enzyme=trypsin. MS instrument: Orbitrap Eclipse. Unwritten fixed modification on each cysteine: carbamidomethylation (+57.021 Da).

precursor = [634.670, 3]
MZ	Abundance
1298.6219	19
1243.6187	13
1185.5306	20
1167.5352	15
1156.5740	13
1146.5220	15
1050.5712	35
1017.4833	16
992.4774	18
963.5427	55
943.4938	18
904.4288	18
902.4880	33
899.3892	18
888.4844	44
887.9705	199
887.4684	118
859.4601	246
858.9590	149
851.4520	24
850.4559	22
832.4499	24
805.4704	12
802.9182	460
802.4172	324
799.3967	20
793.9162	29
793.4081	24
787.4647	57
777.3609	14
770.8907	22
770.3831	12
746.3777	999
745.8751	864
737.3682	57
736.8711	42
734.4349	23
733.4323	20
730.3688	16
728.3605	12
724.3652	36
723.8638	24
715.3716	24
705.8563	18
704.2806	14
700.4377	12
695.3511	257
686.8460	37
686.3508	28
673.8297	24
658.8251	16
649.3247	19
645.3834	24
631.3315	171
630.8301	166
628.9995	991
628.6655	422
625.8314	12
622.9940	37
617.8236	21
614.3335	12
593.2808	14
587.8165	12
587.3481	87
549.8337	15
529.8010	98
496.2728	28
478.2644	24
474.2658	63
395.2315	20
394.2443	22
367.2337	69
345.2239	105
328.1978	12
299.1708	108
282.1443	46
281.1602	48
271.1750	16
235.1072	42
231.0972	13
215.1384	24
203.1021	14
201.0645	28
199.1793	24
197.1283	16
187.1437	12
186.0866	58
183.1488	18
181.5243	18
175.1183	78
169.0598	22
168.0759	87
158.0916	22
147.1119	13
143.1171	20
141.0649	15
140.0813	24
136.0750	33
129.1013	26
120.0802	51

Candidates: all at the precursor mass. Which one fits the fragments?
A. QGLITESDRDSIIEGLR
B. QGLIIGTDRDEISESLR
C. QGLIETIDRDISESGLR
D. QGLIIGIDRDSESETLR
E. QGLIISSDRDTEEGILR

A, sequence QGLITESDRDSIIEGLR.

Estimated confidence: 99%
Peak assignments: 158.0916 -> a2, 168.0759 -> b2-H2O, 169.0598 -> b2-NH3, 175.1183 -> y1, 186.0866 -> b2, 187.1437 -> internal-IT-CO, 197.1283 -> internal-IT-H2O, 203.1021 -> internal-TE-CO, 215.1384 -> internal-IT, 231.0972 -> internal-TE, 271.1750 -> a3, 281.1602 -> b3-H2O, 282.1443 -> b3-NH3, 299.1708 -> b3, 328.1978 -> y3-NH3, 345.2239 -> y3, 395.2315 -> b4-NH3, 474.2658 -> y4, 496.2728 -> b5-NH3, 529.8010 -> y9 2+, 587.3481 -> y5, 628.6655 -> prec-H2O 3+, 630.8301 -> y11 2+, 631.3315 -> y11 2+ 13C, 649.3247 -> b12-H2O 2+, 686.3508 -> y12-H2O 2+, 686.8460 -> y12-H2O 2+ 13C, 695.3511 -> y12 2+, 700.4377 -> y6, 736.8711 -> y13-H2O 2+, 737.3682 -> y13-NH3 2+, 745.8751 -> y13 2+, 746.3777 -> y13 2+ 13C, 770.3831 -> b14-H2O 2+, 770.8907 -> b14-H2O 2+ 13C, 787.4647 -> y7, 793.4081 -> y14-H2O 2+, 793.9162 -> y14-H2O 2+ 13C, 802.4172 -> y14 2+, 802.9182 -> y14 2+ 13C, 858.9590 -> y15 2+, 859.4601 -> y15 2+ 13C, 887.4684 -> y16 2+, 887.9705 -> y16 2+ 13C, 902.4880 -> y8, 1185.5306 -> b11-NH3, 1243.6187 -> y11-NH3, 1298.6219 -> b12-NH3